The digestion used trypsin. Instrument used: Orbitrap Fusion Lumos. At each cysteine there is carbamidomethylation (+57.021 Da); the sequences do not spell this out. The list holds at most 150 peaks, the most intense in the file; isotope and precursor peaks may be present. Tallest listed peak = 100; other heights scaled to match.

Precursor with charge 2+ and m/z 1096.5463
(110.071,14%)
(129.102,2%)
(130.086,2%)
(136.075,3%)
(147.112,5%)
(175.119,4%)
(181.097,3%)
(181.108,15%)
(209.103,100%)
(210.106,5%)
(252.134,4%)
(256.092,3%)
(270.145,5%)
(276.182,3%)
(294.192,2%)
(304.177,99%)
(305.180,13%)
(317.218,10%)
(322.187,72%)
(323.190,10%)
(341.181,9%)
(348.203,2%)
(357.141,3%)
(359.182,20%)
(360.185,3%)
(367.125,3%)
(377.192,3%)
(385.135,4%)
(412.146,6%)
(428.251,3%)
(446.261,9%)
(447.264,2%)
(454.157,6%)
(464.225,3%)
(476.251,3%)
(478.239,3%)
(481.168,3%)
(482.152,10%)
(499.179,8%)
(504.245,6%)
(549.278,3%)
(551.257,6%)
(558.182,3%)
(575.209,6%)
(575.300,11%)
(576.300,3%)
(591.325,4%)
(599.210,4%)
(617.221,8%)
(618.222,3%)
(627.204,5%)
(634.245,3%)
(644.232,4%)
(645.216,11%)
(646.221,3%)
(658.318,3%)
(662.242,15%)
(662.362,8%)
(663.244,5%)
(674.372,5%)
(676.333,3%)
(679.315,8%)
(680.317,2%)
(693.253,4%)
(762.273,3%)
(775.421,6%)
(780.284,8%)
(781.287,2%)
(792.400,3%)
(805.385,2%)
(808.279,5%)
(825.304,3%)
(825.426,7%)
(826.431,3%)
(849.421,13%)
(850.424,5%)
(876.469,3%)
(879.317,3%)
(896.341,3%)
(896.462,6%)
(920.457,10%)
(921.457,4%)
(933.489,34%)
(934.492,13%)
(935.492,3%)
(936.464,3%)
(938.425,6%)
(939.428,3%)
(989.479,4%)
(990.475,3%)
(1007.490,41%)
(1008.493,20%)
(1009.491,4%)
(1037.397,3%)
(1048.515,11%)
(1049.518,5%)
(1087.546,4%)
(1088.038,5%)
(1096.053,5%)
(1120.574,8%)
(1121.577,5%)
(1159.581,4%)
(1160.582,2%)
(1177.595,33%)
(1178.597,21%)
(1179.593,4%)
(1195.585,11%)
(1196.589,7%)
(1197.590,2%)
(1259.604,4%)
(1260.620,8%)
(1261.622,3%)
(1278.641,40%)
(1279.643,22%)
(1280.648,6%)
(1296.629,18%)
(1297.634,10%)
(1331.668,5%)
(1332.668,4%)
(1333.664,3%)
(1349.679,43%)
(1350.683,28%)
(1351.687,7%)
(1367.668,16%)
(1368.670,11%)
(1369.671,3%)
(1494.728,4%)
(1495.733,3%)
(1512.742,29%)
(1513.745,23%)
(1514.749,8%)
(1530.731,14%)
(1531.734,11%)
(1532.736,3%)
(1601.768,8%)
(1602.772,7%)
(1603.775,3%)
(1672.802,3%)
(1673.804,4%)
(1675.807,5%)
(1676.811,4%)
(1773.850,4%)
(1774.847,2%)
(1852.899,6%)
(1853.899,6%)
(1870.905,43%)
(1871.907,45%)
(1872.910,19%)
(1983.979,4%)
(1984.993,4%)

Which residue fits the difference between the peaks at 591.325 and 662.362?
The difference is 71.037, which corresponds to alanine (A), residue mass 71.037.

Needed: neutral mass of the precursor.
2191.078 Da, where the mass equals 2 times (m/z − 1.00728).

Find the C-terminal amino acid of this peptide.
K, that is, lysine.

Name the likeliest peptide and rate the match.
1. HAIPTAAYATFDGTTVEEGLK, firm, 99%

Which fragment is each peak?
* 147.112 = y(1)
* 317.218 = y(3)
* 446.261 = y(4)
* 575.300 = y(5)
* 674.372 = y(6)
* 775.421 = y(7)
* 876.469 = y(8)
* 933.489 = y(9)
* 1048.515 = y(10)
* 1195.585 = y(11)
* 1296.629 = y(12)
* 1367.668 = y(13)
* 1530.731 = y(14)
* 1601.768 = y(15)
* 1672.802 = y(16)
* 1773.850 = y(17)
* 1870.905 = y(18)
* 1983.979 = y(19)
* 209.103 = b(2)
* 322.187 = b(3)
* 591.325 = b(6)
* 662.362 = b(7)
* 825.426 = b(8)
* 896.462 = b(9)
* 1259.604 = b(12)
* 129.102 = y(1)-H2O
* 130.086 = y(1)-NH3
* 428.251 = y(4)-H2O
* 1852.899 = y(18)-H2O
* 304.177 = b(3)-H2O
* 181.108 = a(2)
* 294.192 = a(3)
* 1087.546 = prec-H2O²⁺
* 252.134 = PTA-H2O internal
* 270.145 = PTA internal
* 341.181 = PTAA internal
* 504.245 = PTAAY internal
* 110.071 = immonium H
* 136.075 = immonium Y
* 210.106 = b(2) isotope
* 305.180 = b(3)-H2O isotope
* 323.190 = b(3) isotope
* 447.264 = y(4) isotope
* 576.300 = y(5) isotope
* 826.431 = b(8) isotope
* 934.492 = y(9) isotope
* 935.492 = y(9) 2nd isotope
* 1049.518 = y(10) isotope
* 1088.038 = prec-H2O²⁺ isotope
* 1196.589 = y(11) isotope
* 1197.590 = y(11) 2nd isotope
* 1297.634 = y(12) isotope
* 1368.670 = y(13) isotope
* 1369.671 = y(13) 2nd isotope
* 1531.734 = y(14) isotope
* 1532.736 = y(14) 2nd isotope
* 1602.772 = y(15) isotope
* 1603.775 = y(15) 2nd isotope
* 1673.804 = y(16) isotope
* 1774.847 = y(17) isotope
* 1853.899 = y(18)-H2O isotope
* 1871.907 = y(18) isotope
* 1872.910 = y(18) 2nd isotope
* 1984.993 = y(19) isotope

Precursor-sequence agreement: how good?
The computed m/z is 1096.5471; the error is therefore -0.8 ppm.

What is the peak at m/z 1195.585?
The peak at m/z 1195.585 is assigned to y(11), which represents the last 11 residues (FDGTTVEEGLK), charge 1+.

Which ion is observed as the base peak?
Identity of m/z 209.103: b(2) - the first 2 residues (HA), charge 1+.